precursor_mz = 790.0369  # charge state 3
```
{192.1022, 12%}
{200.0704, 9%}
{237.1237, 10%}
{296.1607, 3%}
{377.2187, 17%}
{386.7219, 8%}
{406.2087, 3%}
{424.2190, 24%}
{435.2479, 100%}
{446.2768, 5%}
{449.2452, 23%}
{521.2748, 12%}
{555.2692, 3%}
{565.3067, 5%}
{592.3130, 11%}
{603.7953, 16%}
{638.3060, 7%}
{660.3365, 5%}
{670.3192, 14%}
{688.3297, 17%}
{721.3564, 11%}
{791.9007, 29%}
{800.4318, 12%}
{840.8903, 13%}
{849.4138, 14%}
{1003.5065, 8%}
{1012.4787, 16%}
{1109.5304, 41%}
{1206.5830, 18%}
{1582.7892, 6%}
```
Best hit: YTPPTQPPIS(ph)PPYQEAC(cam)TLK
Chance of being right: 99%
Modifications: phosphorylation on S10 and carbamidomethylation on C17
Molecular formula: C104H159N24O35PS
Error: +1.3 ppm
Share of listed intensity explained: 59%
Cleavages seen: 8 of 19
Taxon: Homo sapiens
Fragment annotation: 521.2748 is y4 | 592.3130 is y5 | 721.3564 is y6 | 849.4138 is y7 | 1012.4787 is y8 | 1109.5304 is y9 | 555.2692 is y9++ | 1206.5830 is y10 | 603.7953 is y10++ | 840.8903 is y14++ | 688.3297 is b6 | 638.3060 is y11-H3PO4++ | 1582.7892 is y14-H3PO4 | 791.9007 is y14-H3PO4++ | 1003.5065 is y18-H3PO4++ | 670.3192 is b6-H2O | 237.1237 is a2 | 660.3365 is a6 | 296.1607 is internal TPP | 424.2190 is internal PPTQ

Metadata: The analysed material came from Homo sapiens. Conditions of this sample: strain: U2OS; material: cells; genotype: stable HA-RelA expression; treatment: etoposide; dose: 50 µM; time: 30 min; medium: DMEM with 10% FBS; extract: anti-HA RelA immunoprecipitation, TiO2 phosphopeptide enrichment. Digested with trypsin. Fragmentation: HCD; instrument: Q Exactive HF.